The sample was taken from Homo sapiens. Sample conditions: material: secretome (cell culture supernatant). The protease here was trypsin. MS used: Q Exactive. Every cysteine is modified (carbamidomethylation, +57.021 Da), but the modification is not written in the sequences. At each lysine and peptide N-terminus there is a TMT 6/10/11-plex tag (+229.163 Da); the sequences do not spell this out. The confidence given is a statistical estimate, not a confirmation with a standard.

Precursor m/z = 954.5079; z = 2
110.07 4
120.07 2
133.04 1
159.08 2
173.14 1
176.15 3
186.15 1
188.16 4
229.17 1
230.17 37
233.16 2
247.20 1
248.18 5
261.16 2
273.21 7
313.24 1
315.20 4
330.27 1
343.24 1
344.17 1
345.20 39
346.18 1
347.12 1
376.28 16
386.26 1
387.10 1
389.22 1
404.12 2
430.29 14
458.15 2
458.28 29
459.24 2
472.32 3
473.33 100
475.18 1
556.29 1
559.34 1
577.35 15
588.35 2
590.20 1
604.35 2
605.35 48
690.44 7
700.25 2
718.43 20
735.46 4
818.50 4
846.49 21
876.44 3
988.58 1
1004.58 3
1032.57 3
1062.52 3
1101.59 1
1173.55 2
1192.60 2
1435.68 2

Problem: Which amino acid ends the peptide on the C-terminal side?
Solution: Lysine (K).

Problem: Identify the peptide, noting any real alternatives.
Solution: DLFIQWCQDPK (confident)

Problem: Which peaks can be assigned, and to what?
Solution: whole tag (230.17), int(LF-28) (233.16), int(LF) (261.16), b1 (345.20), int(WC) (347.12), y1 (376.28), int(FIQ) (389.22), int(CQD) (404.12), a2 (430.29), b2 (458.28), y2 (473.33), int(QWC) (475.18), a3 (577.35), y3 (588.35), int(WCQD) (590.20), b3 (605.35), a4 (690.44), b4 (718.43), a5 (818.50), b5 (846.49), y5 (876.44), a6 (1004.58), b6 (1032.57), y6 (1062.52), y7-17 (1173.55), b7 (1192.60), b9 (1435.68)

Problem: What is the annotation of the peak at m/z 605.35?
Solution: The annotation at m/z 605.35 is b3, which stands for the first 3 residues (DLF), charge 1+.

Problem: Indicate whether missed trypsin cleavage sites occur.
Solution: No missed sites.

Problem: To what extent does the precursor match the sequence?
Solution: theoretical_mz=954.5081; error=-0.2 ppm.